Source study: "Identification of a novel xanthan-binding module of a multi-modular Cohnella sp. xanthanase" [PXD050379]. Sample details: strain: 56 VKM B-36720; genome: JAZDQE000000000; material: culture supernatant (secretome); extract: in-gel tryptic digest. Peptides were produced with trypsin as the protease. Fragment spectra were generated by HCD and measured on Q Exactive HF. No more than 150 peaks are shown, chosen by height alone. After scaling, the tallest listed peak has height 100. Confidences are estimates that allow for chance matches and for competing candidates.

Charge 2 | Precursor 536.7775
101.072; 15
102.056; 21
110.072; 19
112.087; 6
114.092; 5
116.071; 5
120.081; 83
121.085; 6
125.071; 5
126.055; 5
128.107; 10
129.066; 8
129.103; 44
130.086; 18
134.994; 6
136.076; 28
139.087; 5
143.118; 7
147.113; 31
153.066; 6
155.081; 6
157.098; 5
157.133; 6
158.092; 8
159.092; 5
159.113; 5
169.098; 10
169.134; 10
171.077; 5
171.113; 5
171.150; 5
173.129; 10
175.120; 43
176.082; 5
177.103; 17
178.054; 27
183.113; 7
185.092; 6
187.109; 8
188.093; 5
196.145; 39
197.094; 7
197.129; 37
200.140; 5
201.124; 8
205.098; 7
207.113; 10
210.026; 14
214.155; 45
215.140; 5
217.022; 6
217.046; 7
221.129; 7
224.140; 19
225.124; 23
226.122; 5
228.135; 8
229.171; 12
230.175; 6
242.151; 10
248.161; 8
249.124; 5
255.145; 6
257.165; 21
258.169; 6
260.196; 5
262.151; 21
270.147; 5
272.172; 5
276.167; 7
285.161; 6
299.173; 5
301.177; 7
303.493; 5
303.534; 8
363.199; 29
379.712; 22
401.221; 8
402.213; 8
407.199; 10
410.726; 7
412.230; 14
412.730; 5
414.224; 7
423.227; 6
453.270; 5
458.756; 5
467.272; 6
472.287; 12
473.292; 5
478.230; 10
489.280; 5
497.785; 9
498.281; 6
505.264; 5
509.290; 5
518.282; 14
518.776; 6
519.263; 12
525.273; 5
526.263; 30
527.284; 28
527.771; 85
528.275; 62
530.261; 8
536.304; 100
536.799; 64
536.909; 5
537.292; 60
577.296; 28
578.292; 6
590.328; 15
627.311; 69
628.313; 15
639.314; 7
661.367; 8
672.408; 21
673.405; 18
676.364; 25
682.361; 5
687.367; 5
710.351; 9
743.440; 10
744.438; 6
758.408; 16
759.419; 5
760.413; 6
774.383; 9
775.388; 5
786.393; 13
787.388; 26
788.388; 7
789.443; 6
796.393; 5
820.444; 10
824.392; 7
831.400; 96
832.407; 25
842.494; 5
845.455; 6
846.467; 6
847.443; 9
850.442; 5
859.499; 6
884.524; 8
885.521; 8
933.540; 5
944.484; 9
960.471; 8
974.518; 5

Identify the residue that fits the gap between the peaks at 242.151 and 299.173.
The gap comes to 57.022. The residue that fits is glycine (G), residue mass 57.021.

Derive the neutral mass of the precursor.
Applying (m/z − 1.00728) × 2 yields 1071.540 Da.

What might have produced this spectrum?
QLGFTYSTR
Probability correct: 99%
Other contenders: n/a

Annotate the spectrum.
175.120 y1; 276.167 y2; 363.199 y3; 526.263 y4; 627.311 y5; 774.383 y6; 831.400 y7; 944.484 y8; 242.151 b2; 299.173 b3; 710.351 b6; 158.092 y1-NH3; 407.199 y7-H2O²⁺; 224.140 b2-H2O; 225.124 b2-NH3; 530.261 b5-NH3; 101.072 a1; 214.155 a2; 682.361 a6; 527.771 p-H2O²⁺; 112.087 immonium R-NH3; 120.081 immonium F; 136.076 immonium Y; 121.085 immonium F M+1; 528.275 p-H2O²⁺ M+1; 628.313 y5 M+1; 775.388 y6 M+1; 832.407 y7 M+1

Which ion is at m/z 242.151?
The peak at m/z 242.151 is assigned to b2, which represents the first 2 residues (QL), charge 1+.